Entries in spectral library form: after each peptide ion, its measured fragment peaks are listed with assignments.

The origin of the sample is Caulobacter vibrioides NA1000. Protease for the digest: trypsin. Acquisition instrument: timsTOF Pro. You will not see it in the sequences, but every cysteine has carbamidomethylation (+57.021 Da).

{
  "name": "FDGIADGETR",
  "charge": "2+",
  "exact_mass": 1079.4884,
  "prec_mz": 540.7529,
  "ms2": [[235.105,6,"a2"],[240.136,2],[263.102,9,"b2"],[264.101,5],[276.167,6,"y2"],[320.122,29,"b3"],[357.182,2],[368.130,2],[370.195,2],[373.134,2,"internal ADGE"],[387.201,10,"y3-H2O"],[405.212,15,"y3"],[420.210,1],[428.257,2],[433.208,2,"b4"],[445.207,1,"y4-NH3"],[462.232,25,"y4"],[508.755,3],[531.741,3,"prec-H2O++"],[538.301,2],[544.315,5],[560.239,3,"y5-NH3"],[577.257,31,"y5"],[614.328,8],[621.300,2],[631.278,2,"y6-NH3"],[648.293,100,"y6"],[667.855,1],[713.397,2],[757.418,3],[761.380,11,"y7"],[770.390,2],[770.412,6],[800.391,3,"y8-H2O"],[818.399,46,"y8"],[820.426,2],[851.399,4],[867.411,2],[933.431,20,"y9"],[1080.497,2,"prec"]]
}
Assignment confidence: very high, 99%